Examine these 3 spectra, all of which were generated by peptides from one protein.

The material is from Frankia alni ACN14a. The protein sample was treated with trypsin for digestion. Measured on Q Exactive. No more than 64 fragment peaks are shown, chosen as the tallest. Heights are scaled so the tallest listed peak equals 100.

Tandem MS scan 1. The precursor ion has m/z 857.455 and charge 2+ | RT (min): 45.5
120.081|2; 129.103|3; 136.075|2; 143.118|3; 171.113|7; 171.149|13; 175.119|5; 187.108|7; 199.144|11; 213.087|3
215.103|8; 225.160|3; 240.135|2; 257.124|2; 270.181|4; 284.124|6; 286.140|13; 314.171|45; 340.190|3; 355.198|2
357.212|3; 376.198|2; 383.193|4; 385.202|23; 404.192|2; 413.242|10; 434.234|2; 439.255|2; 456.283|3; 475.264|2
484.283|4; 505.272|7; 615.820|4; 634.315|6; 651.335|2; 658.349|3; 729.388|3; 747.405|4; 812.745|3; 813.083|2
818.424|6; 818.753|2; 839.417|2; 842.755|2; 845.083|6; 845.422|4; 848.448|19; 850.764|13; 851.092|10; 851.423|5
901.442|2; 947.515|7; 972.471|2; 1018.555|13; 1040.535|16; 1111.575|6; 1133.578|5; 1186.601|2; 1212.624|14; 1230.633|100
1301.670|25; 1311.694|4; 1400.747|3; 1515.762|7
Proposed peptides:
- VVDVAPDAVTIEATGTR: secure, 99%
Matched peaks:
120.081|2 [?]; 129.103|3 [?]; 136.075|2 [?]; 143.118|3 [internal VA-28]; 171.113|7 [internal VA]; 171.149|13 [a2]; 175.119|5 [y1]; 187.108|7 [internal VD-28]; 199.144|11 [b2]; 213.087|3 [internal PD]
215.103|8 [internal VD]; 225.160|3 [?]; 240.135|2 [?]; 257.124|2 [?]; 270.181|4 [?]; 284.124|6 [internal APD]; 286.140|13 [internal DVA]; 314.171|45 [b3]; 340.190|3 [?]; 355.198|2 [?]
357.212|3 [?]; 376.198|2 [?]; 383.193|4 [internal DVAP]; 385.202|23 [?]; 404.192|2 [?]; 413.242|10 [b4]; 434.234|2 [y4]; 439.255|2 [?]; 456.283|3 [?]; 475.264|2 [?]
484.283|4 [?]; 505.272|7 [y5]; 615.820|4 [y12^2]; 634.315|6 [y6]; 651.335|2 [y13^2]; 658.349|3 [?]; 729.388|3 [y7-18]; 747.405|4 [y7]; 812.745|3 [?]; 813.083|2 [?]
818.424|6 [?]; 818.753|2 [?]; 839.417|2 [?]; 842.755|2 [?]; 845.083|6 [?]; 845.422|4 [?]; 848.448|19 [y8]; 850.764|13 [?]; 851.092|10 [?]; 851.423|5 [?]
901.442|2 [?]; 947.515|7 [y9]; 972.471|2 [?]; 1018.555|13 [y10]; 1040.535|16 [?]; 1111.575|6 [?]; 1133.578|5 [y11]; 1186.601|2 [?]; 1212.624|14 [y12-18]; 1230.633|100 [y12]
1301.670|25 [y13]; 1311.694|4 [?]; 1400.747|3 [y14]; 1515.762|7 [y15]

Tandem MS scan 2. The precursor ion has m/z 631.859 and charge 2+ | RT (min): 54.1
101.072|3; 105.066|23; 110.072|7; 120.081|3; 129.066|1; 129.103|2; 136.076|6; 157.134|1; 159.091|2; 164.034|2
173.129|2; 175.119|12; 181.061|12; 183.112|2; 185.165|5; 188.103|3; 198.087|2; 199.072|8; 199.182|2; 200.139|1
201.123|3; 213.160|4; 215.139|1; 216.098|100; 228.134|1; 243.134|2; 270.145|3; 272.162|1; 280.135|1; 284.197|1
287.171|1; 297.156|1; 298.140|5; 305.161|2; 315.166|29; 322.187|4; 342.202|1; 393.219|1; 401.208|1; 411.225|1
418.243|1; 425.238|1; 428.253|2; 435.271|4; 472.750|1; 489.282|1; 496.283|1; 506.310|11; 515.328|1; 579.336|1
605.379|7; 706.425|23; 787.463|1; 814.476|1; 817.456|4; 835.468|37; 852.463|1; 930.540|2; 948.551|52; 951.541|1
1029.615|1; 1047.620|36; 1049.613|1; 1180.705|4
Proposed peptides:
- SQVLETVALFR: secure, 99%
Matched peaks:
101.072|3 [immonium Q]; 105.066|23 [?]; 110.072|7 [?]; 120.081|3 [immonium F]; 129.066|1 [?]; 129.103|2 [?]; 136.076|6 [?]; 157.134|1 [?]; 159.091|2 [?]; 164.034|2 [?]
173.129|2 [internal TV-28]; 175.119|12 [y1]; 181.061|12 [?]; 183.112|2 [internal TV-18]; 185.165|5 [internal VL-28]; 188.103|3 [a2]; 198.087|2 [b2-18]; 199.072|8 [b2-17]; 199.182|2 [?]; 200.139|1 [internal QV-28]
201.123|3 [internal TV]; 213.160|4 [internal VL]; 215.139|1 [internal LE-28]; 216.098|100 [b2]; 228.134|1 [internal QV]; 243.134|2 [internal LE]; 270.145|3 [?]; 272.162|1 [internal TVA]; 280.135|1 [?]; 284.197|1 [internal VAL]
287.171|1 [a3]; 297.156|1 [b3-18]; 298.140|5 [b3-17]; 305.161|2 [y2-17]; 315.166|29 [b3]; 322.187|4 [y2]; 342.202|1 [internal VLE]; 393.219|1 [?]; 401.208|1 [?]; 411.225|1 [b4-17]
418.243|1 [?]; 425.238|1 [?]; 428.253|2 [b4]; 435.271|4 [y3]; 472.750|1 [?]; 489.282|1 [y4-17]; 496.283|1 [?]; 506.310|11 [y4]; 515.328|1 [?]; 579.336|1 [y10-18^2]
605.379|7 [y5]; 706.425|23 [y6]; 787.463|1 [?]; 814.476|1 [?]; 817.456|4 [y7-18]; 835.468|37 [y7]; 852.463|1 [?]; 930.540|2 [y8-18]; 948.551|52 [y8]; 951.541|1 [?]
1029.615|1 [y9-18]; 1047.620|36 [y9]; 1049.613|1 [?]; 1180.705|4 [?]

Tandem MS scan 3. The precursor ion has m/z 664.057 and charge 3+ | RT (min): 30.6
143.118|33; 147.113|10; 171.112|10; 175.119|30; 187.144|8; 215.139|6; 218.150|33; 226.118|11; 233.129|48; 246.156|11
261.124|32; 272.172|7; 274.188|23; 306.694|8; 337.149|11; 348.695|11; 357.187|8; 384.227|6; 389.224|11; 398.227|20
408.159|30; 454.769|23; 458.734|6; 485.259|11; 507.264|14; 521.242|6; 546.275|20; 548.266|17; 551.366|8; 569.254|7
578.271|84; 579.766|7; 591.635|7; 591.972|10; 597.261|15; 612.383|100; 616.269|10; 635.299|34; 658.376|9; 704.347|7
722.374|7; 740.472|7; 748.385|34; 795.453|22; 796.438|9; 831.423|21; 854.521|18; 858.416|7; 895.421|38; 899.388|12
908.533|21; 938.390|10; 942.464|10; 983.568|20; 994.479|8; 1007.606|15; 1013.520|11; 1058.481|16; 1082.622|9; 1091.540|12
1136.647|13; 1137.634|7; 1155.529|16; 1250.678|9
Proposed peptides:
- TRHTLSVLVENKPGVLAR: secure, 99%
Matched peaks:
143.118|33 [?]; 147.113|10 [?]; 171.112|10 [?]; 175.119|30 [y1]; 187.144|8 [?]; 215.139|6 [?]; 218.150|33 [?]; 226.118|11 [?]; 233.129|48 [?]; 246.156|11 [y2]
261.124|32 [?]; 272.172|7 [?]; 274.188|23 [?]; 306.694|8 [y6^2]; 337.149|11 [?]; 348.695|11 [b6^2]; 357.187|8 [?]; 384.227|6 [?]; 389.224|11 [b7-18^2]; 398.227|20 [b7^2]
408.159|30 [?]; 454.769|23 [b8^2]; 458.734|6 [?]; 485.259|11 [?]; 507.264|14 [?]; 521.242|6 [?]; 546.275|20 [?]; 548.266|17 [?]; 551.366|8 [?]; 569.254|7 [?]
578.271|84 [?]; 579.766|7 [?]; 591.635|7 [?]; 591.972|10 [?]; 597.261|15 [?]; 612.383|100 [y6]; 616.269|10 [?]; 635.299|34 [?]; 658.376|9 [prec-17^3]; 704.347|7 [?]
722.374|7 [?]; 740.472|7 [y7]; 748.385|34 [?]; 795.453|22 [b7]; 796.438|9 [?]; 831.423|21 [?]; 854.521|18 [y8]; 858.416|7 [?]; 895.421|38 [?]; 899.388|12 [?]
908.533|21 [b8]; 938.390|10 [?]; 942.464|10 [?]; 983.568|20 [y9]; 994.479|8 [?]; 1007.606|15 [b9]; 1013.520|11 [?]; 1058.481|16 [?]; 1082.622|9 [y10]; 1091.540|12 [?]
1136.647|13 [b10]; 1137.634|7 [?]; 1155.529|16 [?]; 1250.678|9 [b11]

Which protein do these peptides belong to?
Acetolactate synthase small subunit (ilvH, Q0RDI7).

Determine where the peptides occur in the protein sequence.
TRHTLSVLVENKPGVLAR (2-19), SQVLETVALFR (100-110), VVDVAPDAVTIEATGTR (113-129).

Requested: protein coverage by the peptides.
Covered residues: 46/174 (26%).